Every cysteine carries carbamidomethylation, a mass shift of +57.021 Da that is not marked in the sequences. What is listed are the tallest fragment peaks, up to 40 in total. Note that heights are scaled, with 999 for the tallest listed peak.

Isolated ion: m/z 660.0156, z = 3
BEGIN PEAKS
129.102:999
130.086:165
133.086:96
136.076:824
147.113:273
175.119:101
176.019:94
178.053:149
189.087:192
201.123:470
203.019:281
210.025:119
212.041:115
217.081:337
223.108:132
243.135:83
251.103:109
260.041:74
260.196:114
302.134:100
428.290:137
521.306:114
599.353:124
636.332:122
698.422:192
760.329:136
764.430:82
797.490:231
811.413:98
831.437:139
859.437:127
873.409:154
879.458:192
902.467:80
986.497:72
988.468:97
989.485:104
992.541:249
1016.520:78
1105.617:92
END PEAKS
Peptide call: DLKCENLLLDKDFNIK
Confidence in the match: high
Mods: only the fixed ones
Theoretical neutral mass: 1977.0241 Da
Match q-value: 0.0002
Explained peaks:
| m/z | ion |
|---|---|
| 129.102 | y1-H2O |
| 130.086 | y1-NH3 |
| 147.113 | y1 |
| 201.123 | a2 |
| 260.196 | y2 |
| 521.306 | y4 |
| 636.332 | y5 |
| 760.329 | b6 |
| 764.430 | y6 |
| 811.413 | y13(2+) |
| 873.409 | b7 |
| 879.458 | y7 |
| 986.497 | b8 |
| 992.541 | y8 |
| 1105.617 | y9 |

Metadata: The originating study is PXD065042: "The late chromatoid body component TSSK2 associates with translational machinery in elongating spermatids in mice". The sample was sourced from Mus musculus. Conditions of this sample: strain: C57BL/6; material: testis lysate; treatment: anti-TSSK2 immunoprecipitation; extract: co-immunoprecipitation on Protein G beads. The peptides result from digestion with trypsin. The peptide ions were fragmented by HCD; the mass spectrometer was Q Exactive HF.